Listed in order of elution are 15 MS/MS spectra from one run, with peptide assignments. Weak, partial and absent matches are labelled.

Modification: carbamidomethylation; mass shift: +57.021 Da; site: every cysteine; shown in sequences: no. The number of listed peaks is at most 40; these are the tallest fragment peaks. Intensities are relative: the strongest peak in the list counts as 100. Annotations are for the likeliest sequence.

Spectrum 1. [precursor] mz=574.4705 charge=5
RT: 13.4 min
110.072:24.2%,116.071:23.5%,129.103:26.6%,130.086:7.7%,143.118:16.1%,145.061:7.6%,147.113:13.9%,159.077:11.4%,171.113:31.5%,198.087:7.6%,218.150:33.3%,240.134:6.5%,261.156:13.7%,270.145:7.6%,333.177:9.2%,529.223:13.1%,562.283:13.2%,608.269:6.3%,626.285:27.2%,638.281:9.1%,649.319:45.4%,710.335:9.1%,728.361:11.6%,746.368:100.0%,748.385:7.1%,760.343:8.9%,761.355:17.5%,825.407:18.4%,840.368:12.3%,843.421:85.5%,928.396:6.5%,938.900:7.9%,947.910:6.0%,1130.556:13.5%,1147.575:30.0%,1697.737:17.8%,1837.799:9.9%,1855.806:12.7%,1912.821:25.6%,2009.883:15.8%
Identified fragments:
* 147.113 = y1
* 218.150 = y2
* 333.177 = y3
* 562.283 = y5
* 649.319 = y6
* 746.368 = y7
* 843.421 = y8
* 171.113 = b2
* 129.103 = y1-H2O
* 130.086 = y1-NH3
* 728.361 = y7-H2O
* 825.407 = y8-H2O
* 240.134 = b3-H2O
* 143.118 = a2
* 145.061 = GS internal
* 159.077 = SA internal
* 529.223 = PSTQD internal
* 110.072 = immonium H
Candidate sequences:
#1 LGSASSSHTSIQEN(deam)HKASSDPPSTQDAK | leaning, 70%
#2 LGSASSSHTSIQ(deam)ENHKASSDPPSTQDAK | doubtful, 15%
Measured neutral mass: 2867.316 Da

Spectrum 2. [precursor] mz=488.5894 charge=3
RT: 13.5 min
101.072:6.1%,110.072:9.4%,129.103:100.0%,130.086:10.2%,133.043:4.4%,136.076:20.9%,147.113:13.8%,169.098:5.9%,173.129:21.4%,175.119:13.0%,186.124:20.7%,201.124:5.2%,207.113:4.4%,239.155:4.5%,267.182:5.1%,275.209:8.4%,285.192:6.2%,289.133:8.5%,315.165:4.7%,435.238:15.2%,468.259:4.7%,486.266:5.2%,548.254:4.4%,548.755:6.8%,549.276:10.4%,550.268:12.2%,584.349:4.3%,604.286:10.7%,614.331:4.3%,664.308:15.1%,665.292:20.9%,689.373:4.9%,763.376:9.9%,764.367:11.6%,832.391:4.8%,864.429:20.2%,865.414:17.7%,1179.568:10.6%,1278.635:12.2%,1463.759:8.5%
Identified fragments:
* 147.113 = y1
* 275.209 = y2
* 435.238 = y3
* 550.268 = y4
* 665.292 = y5
* 764.367 = y6
* 865.414 = y7
* 1179.568 = y10
* 1278.635 = y11
* 186.124 = b2
* 285.192 = b3
* 486.266 = b5
* 129.103 = y1-H2O
* 130.086 = y1-NH3
* 169.098 = b2-NH3
* 267.182 = b3-H2O
* 468.259 = b5-H2O
* 1463.759 = p
* 315.165 = NSI internal
* 133.043 = immonium C(cam)
Candidate sequences:
#1 GKVNSITVDN(deam)CKK | confident, 98%
Error: +0.9 ppm
Matched intensity: 61%
Measured neutral mass: 1462.746 Da

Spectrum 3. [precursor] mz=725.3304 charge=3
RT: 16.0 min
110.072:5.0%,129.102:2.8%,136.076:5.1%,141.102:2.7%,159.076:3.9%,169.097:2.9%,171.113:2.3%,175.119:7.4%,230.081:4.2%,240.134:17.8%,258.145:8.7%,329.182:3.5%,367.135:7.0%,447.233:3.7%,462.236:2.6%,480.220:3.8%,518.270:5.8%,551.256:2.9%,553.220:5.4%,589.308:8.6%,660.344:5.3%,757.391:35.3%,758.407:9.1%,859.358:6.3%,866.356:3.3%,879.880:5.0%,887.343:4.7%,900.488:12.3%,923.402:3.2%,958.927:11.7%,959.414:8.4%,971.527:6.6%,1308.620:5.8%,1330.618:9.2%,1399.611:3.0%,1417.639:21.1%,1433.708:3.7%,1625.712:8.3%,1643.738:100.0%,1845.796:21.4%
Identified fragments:
* 175.119 = y1
* 447.233 = y4
* 518.270 = y5
* 589.308 = y6
* 660.344 = y7
* 757.391 = y8
* 1308.620 = y14
* 879.880 = y18++
* 1845.796 = y19
* 923.402 = y19++
* 958.927 = y20++
* 159.076 = b2
* 258.145 = b3
* 329.182 = b4
* 553.220 = b6
* 866.356 = b9
* 240.134 = b3-H2O
Candidate sequences:
#1 ASVASDPESPPGGNEPAAASGQR and a sodium ion in place of a proton (+21.982 Da), position not fixed by the fragments | fairly confident, 90%
Measured neutral mass: 2172.969 Da

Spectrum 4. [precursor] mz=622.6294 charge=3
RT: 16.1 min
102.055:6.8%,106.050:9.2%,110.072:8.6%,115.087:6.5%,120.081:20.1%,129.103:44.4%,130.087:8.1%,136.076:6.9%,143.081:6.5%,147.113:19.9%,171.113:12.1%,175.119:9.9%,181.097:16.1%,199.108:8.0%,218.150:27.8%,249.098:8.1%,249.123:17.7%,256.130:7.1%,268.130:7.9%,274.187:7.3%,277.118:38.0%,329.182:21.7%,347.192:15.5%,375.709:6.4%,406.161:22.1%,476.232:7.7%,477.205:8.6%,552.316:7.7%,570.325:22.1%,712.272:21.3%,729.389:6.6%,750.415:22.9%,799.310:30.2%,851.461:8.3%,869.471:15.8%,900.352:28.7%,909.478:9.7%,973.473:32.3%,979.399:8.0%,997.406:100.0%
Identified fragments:
* 106.050 = y1
* 712.272 = y7
* 799.310 = y8
* 900.352 = y9
* 997.406 = y10
* 570.325 = b6
* 869.471 = b9
* 979.399 = y10-H2O
* 552.316 = b6-H2O
* 750.415 = b8-H2O
* 375.709 = b8-H2O++
* 851.461 = b9-H2O
* 171.113 = PT-CO internal
* 181.097 = PT-H2O internal
* 199.108 = PT internal
* 256.130 = PAS internal
* 102.055 = immonium E
Candidate sequences:
#1 KPASVSPTTPTSPTEGEAS plus a sodium ion in place of a proton (+21.982 Da), site not determined | tentative, 40%
Measured neutral mass: 1864.866 Da

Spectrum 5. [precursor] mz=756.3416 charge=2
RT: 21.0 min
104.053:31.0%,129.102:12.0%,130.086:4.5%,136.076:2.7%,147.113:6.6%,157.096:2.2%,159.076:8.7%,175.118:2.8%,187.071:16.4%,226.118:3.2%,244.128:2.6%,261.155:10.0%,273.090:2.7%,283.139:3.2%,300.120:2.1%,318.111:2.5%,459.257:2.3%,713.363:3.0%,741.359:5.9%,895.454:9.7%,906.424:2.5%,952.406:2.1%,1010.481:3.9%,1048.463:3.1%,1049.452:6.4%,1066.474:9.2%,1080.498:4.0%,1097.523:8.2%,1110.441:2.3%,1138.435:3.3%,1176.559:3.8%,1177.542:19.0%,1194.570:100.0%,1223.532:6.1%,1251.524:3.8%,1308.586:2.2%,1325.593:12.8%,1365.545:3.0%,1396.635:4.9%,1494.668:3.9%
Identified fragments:
* 147.113 = y1
* 261.155 = y2
* 1010.481 = y9
* 1097.523 = y10
* 1194.570 = y11
* 1325.593 = y12
* 1396.635 = y13
* 187.071 = b2
* 318.111 = b3
* 1138.435 = b11
* 1251.524 = b12
* 129.102 = y1-H2O
* 130.086 = y1-NH3
* 244.128 = y2-NH3
* 1080.498 = y10-NH3
* 1176.559 = y11-H2O
* 1177.542 = y11-NH3
* 1308.586 = y12-NH3
* 159.076 = a2
* 1110.441 = a11
* 1223.532 = a12
* 104.053 = immonium M
Candidate sequences:
#1 DAMPSDANLNSINK + a sodium ion in place of a proton (+21.982 Da) (site open) | fairly confident, 90%
Measured neutral mass: 1510.669 Da

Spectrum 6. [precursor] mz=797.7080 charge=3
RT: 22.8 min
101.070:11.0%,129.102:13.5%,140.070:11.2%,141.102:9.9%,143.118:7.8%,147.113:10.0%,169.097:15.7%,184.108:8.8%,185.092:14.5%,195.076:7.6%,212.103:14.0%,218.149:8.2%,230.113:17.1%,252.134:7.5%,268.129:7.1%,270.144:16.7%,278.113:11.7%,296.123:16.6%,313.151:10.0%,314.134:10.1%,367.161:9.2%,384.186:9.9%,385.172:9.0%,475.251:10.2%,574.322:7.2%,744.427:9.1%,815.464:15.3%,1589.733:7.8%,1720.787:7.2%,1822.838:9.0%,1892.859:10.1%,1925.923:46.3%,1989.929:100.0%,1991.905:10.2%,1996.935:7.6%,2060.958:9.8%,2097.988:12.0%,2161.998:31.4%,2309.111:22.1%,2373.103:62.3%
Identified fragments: none made
Candidate sequences: none found
Measured neutral mass: 2390.102 Da

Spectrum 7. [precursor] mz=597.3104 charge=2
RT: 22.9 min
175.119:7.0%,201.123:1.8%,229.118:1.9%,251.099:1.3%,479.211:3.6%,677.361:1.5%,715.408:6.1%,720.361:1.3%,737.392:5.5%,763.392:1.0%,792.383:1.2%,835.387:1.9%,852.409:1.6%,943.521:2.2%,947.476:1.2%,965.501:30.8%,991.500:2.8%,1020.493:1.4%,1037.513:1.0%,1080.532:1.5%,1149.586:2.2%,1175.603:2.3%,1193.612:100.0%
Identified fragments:
* 175.119 = y1
* 715.408 = y7
* 965.501 = y9
* 1080.532 = y10
* 229.118 = b2
* 479.211 = b4
* 835.387 = y8-NH3
* 201.123 = a2
* 1193.612 = p
Candidate sequences:
#1 LDIDSAPITAR with a sodium ion in place of a proton (+21.982 Da) (unlocalised) | fairly confident, 90%
Measured neutral mass: 1192.606 Da

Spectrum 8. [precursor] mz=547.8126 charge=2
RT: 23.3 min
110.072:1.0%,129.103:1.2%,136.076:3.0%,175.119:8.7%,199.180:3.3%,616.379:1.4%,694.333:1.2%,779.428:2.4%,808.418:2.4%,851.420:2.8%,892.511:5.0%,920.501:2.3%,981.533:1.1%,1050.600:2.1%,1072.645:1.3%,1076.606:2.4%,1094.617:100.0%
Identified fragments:
* 175.119 = y1
* 616.379 = y6
* 981.533 = y9
* 694.333 = b7
* 920.501 = b9
* 851.420 = y8-NH3
* 199.180 = a2
* 892.511 = a9
* 1094.617 = p
Candidate sequences:
#1 IITEGASILR with a sodium ion in place of a proton (+21.982 Da) (unlocalised) | tentative, 40%
Measured neutral mass: 1093.611 Da

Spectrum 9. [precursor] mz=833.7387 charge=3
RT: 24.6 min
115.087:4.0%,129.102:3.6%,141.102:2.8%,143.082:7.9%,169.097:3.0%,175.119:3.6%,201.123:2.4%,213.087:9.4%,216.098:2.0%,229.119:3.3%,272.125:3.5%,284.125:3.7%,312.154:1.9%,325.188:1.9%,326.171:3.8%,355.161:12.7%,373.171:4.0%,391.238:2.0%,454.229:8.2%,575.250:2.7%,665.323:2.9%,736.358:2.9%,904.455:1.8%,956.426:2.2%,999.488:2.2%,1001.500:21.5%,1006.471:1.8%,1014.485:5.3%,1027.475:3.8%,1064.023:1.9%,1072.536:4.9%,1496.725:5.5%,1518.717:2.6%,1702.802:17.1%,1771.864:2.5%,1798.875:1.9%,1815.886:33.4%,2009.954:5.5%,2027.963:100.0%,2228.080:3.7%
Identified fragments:
* 175.119 = y1
* 665.323 = y6
* 736.358 = y7
* 904.455 = y9
* 1001.500 = y10
* 1072.536 = y11
* 1518.717 = y15
* 1702.802 = y17
* 1815.886 = y18
* 2027.963 = y20
* 1014.485 = y20++
* 1064.023 = y21++
* 2228.080 = y22
* 143.082 = b2
* 272.125 = b3
* 373.171 = b4
* 2009.954 = y20-H2O
* 355.161 = b4-H2O
* 454.229 = b5-H2O
* 115.087 = a2
* 141.102 = AP-CO internal
* 169.097 = AP internal
* 201.123 = TV internal
* 213.087 = PD internal
* 216.098 = NT internal
* 229.119 = DL internal
* 312.154 = VPD internal
* 326.171 = PDL internal
Candidate sequences:
#1 AAETVPDLPSPPTEAPAPASNTSTR + a sodium ion in place of a proton (+21.982 Da) (site open) | fairly confident, 90%
Measured neutral mass: 2498.194 Da

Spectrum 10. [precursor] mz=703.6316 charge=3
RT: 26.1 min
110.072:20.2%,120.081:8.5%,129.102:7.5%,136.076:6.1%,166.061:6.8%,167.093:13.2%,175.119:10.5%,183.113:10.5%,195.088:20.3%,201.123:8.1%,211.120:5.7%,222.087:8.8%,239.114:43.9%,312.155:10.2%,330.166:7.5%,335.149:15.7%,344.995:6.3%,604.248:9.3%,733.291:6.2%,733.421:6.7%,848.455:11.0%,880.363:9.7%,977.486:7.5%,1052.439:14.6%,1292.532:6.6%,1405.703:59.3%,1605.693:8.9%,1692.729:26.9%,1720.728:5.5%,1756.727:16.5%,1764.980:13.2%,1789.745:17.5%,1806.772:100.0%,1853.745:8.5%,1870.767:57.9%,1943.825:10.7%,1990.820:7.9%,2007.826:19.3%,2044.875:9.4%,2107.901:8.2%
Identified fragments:
* 175.119 = y1
* 335.149 = y2
* 1756.727 = y14
* 1870.767 = y15
* 2007.826 = y16
* 239.114 = b2
* 1052.439 = b9
* 604.248 = y5-CH4SO
* 733.291 = y6-CH4SO
* 880.363 = y7-CH4SO
* 1605.693 = y13-CH4SO
* 1692.729 = y14-CH4SO
* 1806.772 = y15-CH4SO
* 1853.745 = y15-NH3
* 1943.825 = y16-CH4SO
* 211.120 = a2
* 110.072 = immonium H
* 120.081 = immonium F
* 136.076 = immonium Y
Candidate sequences:
#1 THNSALEYNIFEGM(ox)ECR plus a sodium ion in place of a proton (+21.982 Da), site not determined | tentative, 40%
Measured neutral mass: 2107.873 Da

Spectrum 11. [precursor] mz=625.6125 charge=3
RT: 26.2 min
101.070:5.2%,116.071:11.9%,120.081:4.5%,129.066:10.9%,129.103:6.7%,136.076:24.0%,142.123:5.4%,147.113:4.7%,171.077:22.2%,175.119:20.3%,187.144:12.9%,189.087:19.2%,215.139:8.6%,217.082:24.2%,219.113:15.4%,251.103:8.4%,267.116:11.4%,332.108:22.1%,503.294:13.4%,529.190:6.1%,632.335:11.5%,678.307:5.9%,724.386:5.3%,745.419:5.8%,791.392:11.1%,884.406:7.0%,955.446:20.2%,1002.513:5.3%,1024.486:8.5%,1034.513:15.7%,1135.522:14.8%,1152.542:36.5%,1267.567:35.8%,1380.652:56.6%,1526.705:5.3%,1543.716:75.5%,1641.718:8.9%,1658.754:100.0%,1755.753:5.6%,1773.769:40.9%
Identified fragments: none made
Candidate sequences: no peptide assigned
Measured neutral mass: 1873.816 Da

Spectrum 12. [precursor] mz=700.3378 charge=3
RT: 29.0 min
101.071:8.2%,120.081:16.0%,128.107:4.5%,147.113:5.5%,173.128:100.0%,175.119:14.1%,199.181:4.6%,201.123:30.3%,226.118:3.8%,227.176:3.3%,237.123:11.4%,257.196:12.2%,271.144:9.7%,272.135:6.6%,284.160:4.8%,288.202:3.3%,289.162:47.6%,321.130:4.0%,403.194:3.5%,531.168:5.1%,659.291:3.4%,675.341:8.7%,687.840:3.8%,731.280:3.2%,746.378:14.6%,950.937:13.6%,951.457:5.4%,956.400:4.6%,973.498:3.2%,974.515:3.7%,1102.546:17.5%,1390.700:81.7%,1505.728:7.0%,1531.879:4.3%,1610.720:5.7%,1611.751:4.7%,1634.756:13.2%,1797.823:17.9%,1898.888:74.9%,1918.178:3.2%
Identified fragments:
* 175.119 = y1
* 289.162 = y2
* 675.341 = y6
* 746.378 = y7
* 973.498 = y10
* 1505.728 = y15
* 1634.756 = y16
* 1797.823 = y17
* 1898.888 = y18
* 201.123 = b2
* 731.280 = b6
* 956.400 = b8
* 272.135 = y2-NH3
* 284.160 = b3-H2O
* 173.128 = a2
* 226.118 = PQ internal
* 531.168 = TYED(na) internal
* 101.071 = immonium Q
Candidate sequences:
#1 TVTYEDPQAVGGLASALDNR + a sodium ion in place of a proton (+21.982 Da) (site open) | fairly confident, 90%
Measured neutral mass: 2097.992 Da

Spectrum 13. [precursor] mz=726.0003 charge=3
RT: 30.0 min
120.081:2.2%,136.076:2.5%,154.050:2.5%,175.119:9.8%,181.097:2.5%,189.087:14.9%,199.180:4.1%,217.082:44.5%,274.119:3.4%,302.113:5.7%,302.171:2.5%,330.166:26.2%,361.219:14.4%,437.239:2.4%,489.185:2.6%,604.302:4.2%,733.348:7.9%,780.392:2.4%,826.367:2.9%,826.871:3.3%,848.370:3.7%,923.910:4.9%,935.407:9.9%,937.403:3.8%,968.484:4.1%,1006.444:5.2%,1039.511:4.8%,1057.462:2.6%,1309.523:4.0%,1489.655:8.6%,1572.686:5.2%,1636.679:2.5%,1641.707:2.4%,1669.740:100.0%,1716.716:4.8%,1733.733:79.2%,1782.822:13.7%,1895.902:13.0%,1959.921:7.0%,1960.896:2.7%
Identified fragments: none made
Candidate sequences: not identified
Measured neutral mass: 2174.979 Da

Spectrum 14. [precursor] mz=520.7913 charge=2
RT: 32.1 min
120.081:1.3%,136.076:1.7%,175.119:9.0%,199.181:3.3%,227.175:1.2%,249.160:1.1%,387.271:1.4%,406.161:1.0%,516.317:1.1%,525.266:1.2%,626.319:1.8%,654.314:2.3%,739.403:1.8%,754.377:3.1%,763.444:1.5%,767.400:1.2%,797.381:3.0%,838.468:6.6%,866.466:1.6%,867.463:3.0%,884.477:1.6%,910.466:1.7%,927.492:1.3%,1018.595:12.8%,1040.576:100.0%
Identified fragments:
* 175.119 = y1
* 387.271 = y3
* 516.317 = y4
* 927.492 = y7
* 227.175 = b2
* 525.266 = b4
* 654.314 = b5
* 767.400 = b6
* 866.466 = b7
* 797.381 = y6-NH3
* 910.466 = y7-NH3
* 199.181 = a2
* 626.319 = a5
* 739.403 = a6
* 838.468 = a7
* 1040.576 = p
* 120.081 = immonium F
Candidate sequences:
#1 LLFEELVR and a sodium ion in place of a proton (+21.982 Da), position not fixed by the fragments | fairly confident, 90%
Measured neutral mass: 1039.568 Da

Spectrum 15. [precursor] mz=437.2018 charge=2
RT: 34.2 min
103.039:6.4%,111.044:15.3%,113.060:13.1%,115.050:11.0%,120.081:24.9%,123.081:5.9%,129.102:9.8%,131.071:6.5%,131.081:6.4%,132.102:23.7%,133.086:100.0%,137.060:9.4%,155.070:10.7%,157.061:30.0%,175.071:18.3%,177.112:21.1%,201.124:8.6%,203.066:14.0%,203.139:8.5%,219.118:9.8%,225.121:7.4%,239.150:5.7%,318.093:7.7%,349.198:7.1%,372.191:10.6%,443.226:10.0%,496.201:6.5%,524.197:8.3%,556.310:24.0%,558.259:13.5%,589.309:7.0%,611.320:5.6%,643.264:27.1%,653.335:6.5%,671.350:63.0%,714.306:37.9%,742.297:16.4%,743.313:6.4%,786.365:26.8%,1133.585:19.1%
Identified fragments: none made
Candidate sequences: no confident match
Measured neutral mass: 872.389 Da

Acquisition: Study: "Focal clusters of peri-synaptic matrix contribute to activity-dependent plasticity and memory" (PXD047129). The biological source of the sample is Mus musculus. The study asks whether activity-dependent remodelling of peri-synaptic extracellular matrix carrying CS56 chondroitin sulfate glycoepitopes contributes to synaptic plasticity and memory in mice. CS56 co-immunoprecipitation from synaptosomal and light membrane fractions was analysed by in-gel digestion and LC-MS/MS to identify CS56-carrying or CS56-binding synaptic proteins. The peptides come from proteins digested with trypsin. Mass spectrometer: Q Exactive HF.